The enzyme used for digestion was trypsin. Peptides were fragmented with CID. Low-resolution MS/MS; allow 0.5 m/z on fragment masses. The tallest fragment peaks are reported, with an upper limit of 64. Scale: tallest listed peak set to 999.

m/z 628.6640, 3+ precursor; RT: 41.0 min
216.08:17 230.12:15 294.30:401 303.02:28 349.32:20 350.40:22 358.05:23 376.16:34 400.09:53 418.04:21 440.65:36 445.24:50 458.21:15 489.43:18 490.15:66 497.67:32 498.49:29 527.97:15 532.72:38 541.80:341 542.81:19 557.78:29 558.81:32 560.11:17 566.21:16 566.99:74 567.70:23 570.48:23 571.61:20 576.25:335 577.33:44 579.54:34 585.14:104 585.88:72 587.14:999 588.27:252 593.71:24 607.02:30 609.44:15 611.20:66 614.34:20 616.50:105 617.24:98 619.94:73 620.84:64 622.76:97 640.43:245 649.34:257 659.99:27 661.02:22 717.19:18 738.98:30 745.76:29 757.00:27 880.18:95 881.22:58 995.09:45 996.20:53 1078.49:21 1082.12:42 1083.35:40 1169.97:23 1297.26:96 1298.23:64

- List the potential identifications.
  [+229.1629]-DITTGYDSSQPNK[+229.1629]
How sure: very high

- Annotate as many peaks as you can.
  294.30 (y3++), 376.16 (y1), 440.65 (b6++), 445.24 (y6++), 490.15 (y2), 541.80 (b8++), 576.25 (b9-H2O++), 585.14 (b9++), 587.14 (y3), 588.27 (y3 13C), 622.76 (parent-H2O+++), 649.34 (b10++), 659.99 (b4), 717.19 (b5), 880.18 (b6), 881.22 (b6 13C), 995.09 (b7), 1082.12 (b8), 1297.26 (b10), 1298.23 (b10 13C)

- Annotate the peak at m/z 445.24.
  m/z 445.24 is assigned as y6++, that is, the last 6 residues (SSQPNK), charge 2+.